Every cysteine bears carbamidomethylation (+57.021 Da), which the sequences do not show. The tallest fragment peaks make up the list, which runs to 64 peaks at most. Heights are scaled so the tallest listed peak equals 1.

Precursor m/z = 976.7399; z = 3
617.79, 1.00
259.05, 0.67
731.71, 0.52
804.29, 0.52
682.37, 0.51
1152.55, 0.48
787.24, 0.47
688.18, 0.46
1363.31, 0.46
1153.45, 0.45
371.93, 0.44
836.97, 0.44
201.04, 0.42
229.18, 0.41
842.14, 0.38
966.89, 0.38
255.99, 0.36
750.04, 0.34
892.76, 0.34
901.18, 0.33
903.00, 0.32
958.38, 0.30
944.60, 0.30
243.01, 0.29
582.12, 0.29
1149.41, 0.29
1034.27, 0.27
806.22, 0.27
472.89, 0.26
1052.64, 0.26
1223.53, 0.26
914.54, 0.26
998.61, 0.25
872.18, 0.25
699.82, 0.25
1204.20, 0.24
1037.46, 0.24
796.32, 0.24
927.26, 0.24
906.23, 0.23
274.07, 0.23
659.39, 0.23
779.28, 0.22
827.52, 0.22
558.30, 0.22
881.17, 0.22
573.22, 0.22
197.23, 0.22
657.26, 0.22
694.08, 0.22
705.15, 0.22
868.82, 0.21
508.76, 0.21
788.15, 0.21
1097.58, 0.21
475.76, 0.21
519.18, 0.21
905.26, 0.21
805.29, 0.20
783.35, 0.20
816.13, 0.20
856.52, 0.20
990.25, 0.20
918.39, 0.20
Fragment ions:
881.17	y8
705.15	b6
804.29	b7 +V
905.26	b8 +T
1034.27	b9 +E
731.71	b13++
796.32	b14++ +E
558.30	b5-H2O
688.18	b6-NH3
836.97	b15-H2O++
1223.53	b22-H2O++
787.24	b14-H2O++ or b7-NH3
1363.31	b12 or y24-H2O++
805.29	b7 M+1
Proposed peptides: {"QGEM[+15.9949]NEVTEEAEVEVVEENTSNSTEE": "60%"}
Measured neutral mass: 2927.198 Da

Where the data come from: The sample originates from Filifactor alocis. Recorded for this sample: material: cells; medium: fastidious anaerobe agar; time: 3 days; extract: tryptic digest (PreOmics iST). Peptides were generated by digestion with trypsin. Acquisition details: instrument Orbitrap Fusion, fragmentation HCD. The fragment scans are low resolution (about ±0.5 m/z).